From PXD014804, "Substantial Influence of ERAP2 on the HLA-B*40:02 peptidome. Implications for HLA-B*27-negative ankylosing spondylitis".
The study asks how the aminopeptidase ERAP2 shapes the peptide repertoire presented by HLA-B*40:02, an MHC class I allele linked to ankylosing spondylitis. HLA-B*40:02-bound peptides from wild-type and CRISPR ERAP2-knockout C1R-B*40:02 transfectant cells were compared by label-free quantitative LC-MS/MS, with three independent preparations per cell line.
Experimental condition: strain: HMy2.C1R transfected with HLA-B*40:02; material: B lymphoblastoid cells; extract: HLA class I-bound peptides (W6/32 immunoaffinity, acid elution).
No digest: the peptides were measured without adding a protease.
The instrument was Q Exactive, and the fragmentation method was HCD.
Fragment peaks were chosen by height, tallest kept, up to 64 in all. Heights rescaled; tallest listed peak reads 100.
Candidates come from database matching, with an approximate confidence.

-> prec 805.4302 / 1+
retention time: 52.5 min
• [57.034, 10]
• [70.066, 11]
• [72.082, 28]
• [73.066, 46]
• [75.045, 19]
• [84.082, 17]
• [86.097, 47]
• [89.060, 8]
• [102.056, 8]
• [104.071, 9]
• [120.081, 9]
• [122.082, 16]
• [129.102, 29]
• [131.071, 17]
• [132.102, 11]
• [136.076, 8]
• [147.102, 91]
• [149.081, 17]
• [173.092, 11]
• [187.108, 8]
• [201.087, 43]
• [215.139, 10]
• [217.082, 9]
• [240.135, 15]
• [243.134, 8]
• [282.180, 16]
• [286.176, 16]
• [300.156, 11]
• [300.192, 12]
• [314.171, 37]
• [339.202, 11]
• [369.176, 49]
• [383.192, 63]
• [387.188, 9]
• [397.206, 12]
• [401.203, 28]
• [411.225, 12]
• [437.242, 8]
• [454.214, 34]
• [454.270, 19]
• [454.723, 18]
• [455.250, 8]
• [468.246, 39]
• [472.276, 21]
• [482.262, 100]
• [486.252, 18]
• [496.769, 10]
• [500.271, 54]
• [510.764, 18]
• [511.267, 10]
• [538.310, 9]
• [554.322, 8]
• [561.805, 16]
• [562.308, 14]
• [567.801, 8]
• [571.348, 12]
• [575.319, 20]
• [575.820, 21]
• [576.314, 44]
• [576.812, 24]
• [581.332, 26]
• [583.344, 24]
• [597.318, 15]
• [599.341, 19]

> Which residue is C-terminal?
Threonine, written T.

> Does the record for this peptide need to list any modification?
The answer is no.

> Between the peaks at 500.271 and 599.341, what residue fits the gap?
The spacing of 99.070 matches valine (V), whose residue mass is 99.068.

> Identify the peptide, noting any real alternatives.
AELSVVST, 99%

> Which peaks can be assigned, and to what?
72.08 is imm V; 86.10 is imm L/I; 102.06 is imm E; 173.09 is a2; 201.09 is b2; 282.18 is internal LSV-H2O; 286.18 is a3; 300.19 is internal LSV; 314.17 is b3; 383.19 is b4-H2O; 401.20 is b4; 472.28 is a5; 482.26 is b5-H2O; 500.27 is b5; 571.35 is a6; 581.33 is b6-H2O; 599.34 is b6

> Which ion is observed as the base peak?
The identity of the m/z 482.262 peak is b5-H2O: the first 5 residues (AELSV), charge 1+ after loss of water.